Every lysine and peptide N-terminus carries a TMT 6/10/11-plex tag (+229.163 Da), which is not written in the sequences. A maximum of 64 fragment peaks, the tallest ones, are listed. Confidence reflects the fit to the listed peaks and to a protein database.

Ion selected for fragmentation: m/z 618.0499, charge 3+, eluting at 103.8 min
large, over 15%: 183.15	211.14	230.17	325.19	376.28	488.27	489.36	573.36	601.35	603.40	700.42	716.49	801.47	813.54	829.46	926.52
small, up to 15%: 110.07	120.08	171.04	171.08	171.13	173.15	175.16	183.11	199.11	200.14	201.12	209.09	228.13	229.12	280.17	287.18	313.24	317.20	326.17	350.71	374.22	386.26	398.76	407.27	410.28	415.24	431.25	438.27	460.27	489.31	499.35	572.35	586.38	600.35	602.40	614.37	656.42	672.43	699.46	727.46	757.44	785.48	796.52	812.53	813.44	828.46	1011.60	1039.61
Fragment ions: PI-CO internal = 183.15 | LN-CO internal = 200.14 | VE-CO internal = 201.12 | PI internal = 211.14 | LN internal = 228.13 | VE internal = 229.12 | cleaved tag = 230.17 | b1 = 317.20 | PLN internal = 325.19 | VEP internal = 326.17 | b2 = 374.22 | y1 = 376.28 | y5-NH3(2+) = 398.76 | y5(2+) = 407.27 | b3 = 431.25 | IPLN internal = 438.27 | a4 = 460.27 | b4 = 488.27 | y2 = 489.36 | a5 = 573.36 | y3-NH3 = 586.38 | b5 = 601.35 | y3 = 603.40 | a6 = 672.43 | y4-NH3 = 699.46 | b6 = 700.42 | y4 = 716.49 | y5-NH3 = 796.52 | a7 = 801.47 | y5 = 813.54 | b7 = 829.46 | b8 = 926.52 | a9 = 1011.60 | b9 = 1039.61
First choice: SGGGIVEPIPLNIK (99%)
Chemical formula: C79[13C]8H148N18[15N]2O23 | Precursor mass error: +2.3 ppm | Intensity explained: 92% | Bond coverage: 13 of 13 | Residues the ladder does not order: none

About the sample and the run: Species of origin: Homo sapiens. The sample: strain: HUDEP2; material: cells; mixed conditions: wild type and HBB knockout. The protease used was trypsin. The fragmentation method was HCD, and the measurements were made on LTQ Orbitrap.